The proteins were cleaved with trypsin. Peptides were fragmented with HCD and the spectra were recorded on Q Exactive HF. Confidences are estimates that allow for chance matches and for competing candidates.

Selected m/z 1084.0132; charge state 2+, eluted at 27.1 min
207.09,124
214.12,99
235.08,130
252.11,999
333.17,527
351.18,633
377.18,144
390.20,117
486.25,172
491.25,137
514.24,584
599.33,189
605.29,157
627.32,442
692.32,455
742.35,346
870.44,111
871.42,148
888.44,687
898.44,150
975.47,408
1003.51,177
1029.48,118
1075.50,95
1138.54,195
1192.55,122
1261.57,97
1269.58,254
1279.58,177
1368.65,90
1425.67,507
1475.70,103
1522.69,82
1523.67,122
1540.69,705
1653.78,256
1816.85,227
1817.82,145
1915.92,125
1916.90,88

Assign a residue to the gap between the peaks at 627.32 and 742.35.
Observed difference: 115.03. Matching residue: asparagine (N) with deamidation. Residue mass: 115.03.

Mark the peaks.
390.20 = y3 +NEK; 491.25 = y4 +T; 605.29 = y5 +N; 692.32 = y6 +S; 888.44 = y8 +PV; 975.47 = y9 +S; 1138.54 = y10 +Y; 1269.58 = y11 +M; 1368.65 = y12 +V; 1425.67 = y13 +G; 1540.69 = y14 +N[Deamidated]; 1653.78 = y15 +I; 1816.85 = y16 +Y; 1915.92 = y17 +V; 252.11 = b2 +HN; 351.18 = b3 +V; 514.24 = b4 +Y; 627.32 = b5 +I; 742.35 = b6 +N[Deamidated]; 898.44 = b8 +GV; 1029.48 = b9 +M; 1192.55 = b10 +Y; 1279.58 = b11 +S; 1475.70 = b13 +PV; 870.44 = y8-18; 871.42 = y8-17; 1522.69 = y14-18; 1523.67 = y14-17; 235.08 = b2-17; 333.17 = b3-18; 1261.57 = b11-18; 486.25 = a4; 599.33 = a5; 1075.50 = prec-17(2+); 214.12 = internal NV; 377.18 = internal NVY

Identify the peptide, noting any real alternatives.
* HNVYIN[Deamidated]GVMYSPVSNTNEK (0.99)